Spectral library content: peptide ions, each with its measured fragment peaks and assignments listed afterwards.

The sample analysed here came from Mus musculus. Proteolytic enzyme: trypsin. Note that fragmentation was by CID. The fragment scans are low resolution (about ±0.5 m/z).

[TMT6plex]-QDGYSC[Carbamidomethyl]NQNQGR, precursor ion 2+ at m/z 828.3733
330.34	4	a1
358.27	10	b1
360.21	1	?
375.38	1	?
376.33	1	?
401.33	2	?
440.34	1	?
457.18	2	?
473.21	70	b2
474.27	6	?
530.27	5	b3
591.71	2	?
602.25	3	y5
639.95	2	?
648.94	1	?
665.25	5	a4
693.20	12	b4
699.24	2	?
704.32	2	?
712.63	3	?
716.25	5	y6
751.10	1	?
762.29	1	?
773.96	2	?
780.27	7	b5
781.13	1	b5 M+1
782.78	5	?
798.58	1	?
805.54	2	?
807.24	3	?
810.98	12	?
813.28	2	?
819.75	75	p-H2O 2+
876.32	5	y7
912.27	2	?
922.22	1	?
940.29	5	b6
957.32	1	?
963.45	13	y8
1054.46	6	b7
1126.39	3	y9
1165.17	2	?
1166.21	4	?
1182.33	6	b8
1183.58	100	y10
1199.32	1	?
1280.42	2	y11-H2O
1281.64	3	?
1296.48	4	b9
1298.65	21	y11
1409.47	2	?
1424.57	3	b10
1426.48	3	?
1481.52	3	b11
1482.48	2	b11 M+1
1483.47	1	?
1484.37	2	?
1497.53	4	?
1498.55	6	?
1499.51	7	?
1500.54	12	?
1501.75	9	?
Probability correct: 99%

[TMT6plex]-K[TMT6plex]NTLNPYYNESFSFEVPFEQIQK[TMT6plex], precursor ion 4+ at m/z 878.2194
315.24	6	?
343.18	13	?
344.19	3	?
376.14	3	y1
498.54	4	?
501.98	3	?
504.17	12	y2
506.87	27	?
515.23	4	?
553.30	2	?
559.61	8	a1 or y7 2+
560.32	9	?
609.30	3	y8 2+
610.16	2	?
617.19	3	?
644.35	4	?
716.44	14	?
725.22	13	?
726.41	9	?
741.13	11	?
742.04	5	?
743.14	3	?
745.41	4	y4
764.12	3	?
765.15	19	?
798.17	25	?
830.52	2	?
848.13	9	?
856.23	3	?
863.58	3	?
872.37	5	?
897.95	4	?
946.26	9	?
946.89	13	?
954.74	40	?
965.58	12	b12 2+
996.39	6	?
1003.09	27	?
1009.24	5	b13 2+
1012.05	5	?
1013.07	2	?
1040.43	3	?
1082.61	2	b14 2+
1118.47	18	y7
1119.43	10	y7 M+1
1124.36	3	?
1136.72	5	?
1137.81	3	?
1145.63	100	?
1146.52	75	?
1147.88	6	?
1165.98	3	?
1196.17	12	?
1196.79	24	b16 2+
1197.54	15	?
1202.42	11	?
1217.29	3	?
1229.82	5	?
1238.03	7	?
1238.93	10	?
1239.94	9	?
1620.52	4	?
1621.46	6	?
1622.47	2	?
Probability correct: 99%

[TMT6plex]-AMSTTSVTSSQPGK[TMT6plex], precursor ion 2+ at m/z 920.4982
301.14	5	b1
376.32	14	y1
432.24	11	b2
433.31	6	?
475.62	4	?
519.08	7	b3
529.50	5	?
530.28	100	y3
531.15	8	y3 M+1
620.22	9	b4
640.34	4	y4-H2O
641.29	8	y4-NH3
658.27	8	y4
703.34	3	b5-H2O
721.31	15	b5
745.33	16	y5
790.24	8	b6-H2O
808.37	22	b6
832.43	25	y6
842.35	4	?
867.79	7	?
871.36	5	?
880.28	4	?
888.06	11	?
889.57	34	?
898.33	24	?
899.67	9	?
902.16	15	?
902.80	22	?
903.86	4	?
905.25	7	?
906.15	4	?
906.78	3	?
907.39	33	b7
908.86	5	?
911.60	61	p-H2O 2+
933.36	43	y7
934.39	4	y7 M+1
964.46	5	?
1008.40	22	b8
1032.46	15	y8
1051.04	4	?
1077.55	7	b9-H2O
1095.41	9	b9
1119.53	16	y9
1164.51	15	b10-H2O
1182.38	5	b10
1199.56	6	?
1220.57	16	y10
1282.58	7	a11
1292.64	35	b11-H2O
1310.49	53	b11
1311.46	13	b11 M+1
1321.71	11	y11
1408.66	15	y12
1409.80	3	y12 M+1
1464.64	4	b13
1539.65	8	y13
1610.73	7	?
1681.68	6	?
1682.72	10	?
1683.66	4	?
1684.68	12	?
1685.73	9	?
Probability correct: 99%

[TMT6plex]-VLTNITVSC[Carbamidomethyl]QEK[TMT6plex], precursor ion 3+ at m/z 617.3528
230.08	15	?
343.13	9	?
360.06	10	?
376.15	83	y1
377.02	8	y1 M+1
397.23	12	?
400.64	14	?
427.39	16	?
432.14	14	?
436.01	13	b6 2+
440.60	38	y5 2+
447.40	8	?
476.74	100	b7-H2O 2+
485.73	24	b7 2+
490.20	26	y6 2+
493.98	8	?
504.18	15	?
505.09	48	y2
525.56	13	?
528.58	9	?
529.20	23	b8 2+
561.05	19	?
564.59	7	?
567.13	24	?
572.74	10	?
575.41	8	?
576.31	17	?
581.38	8	?
582.14	15	?
584.34	10	?
587.15	11	?
590.07	7	?
590.96	10	?
593.05	8	?
594.17	16	?
595.22	17	?
595.90	9	?
596.71	22	?
599.23	29	?
600.26	62	b9-H2O 2+
603.38	21	?
605.44	24	?
606.94	11	?
607.99	19	?
608.79	30	?
611.05	35	p-H2O 3+
611.81	10	?
628.44	14	?
633.10	22	y3
664.03	14	?
673.14	30	b10 2+
676.40	12	?
677.19	11	?
737.57	35	b11 2+
738.26	22	?
770.31	8	b5
793.17	13	y4
800.16	9	?
871.22	11	b6
873.99	12	?
880.15	44	y5
891.15	8	?
970.30	40	b7
971.19	10	b7 M+1
Probability correct: 99%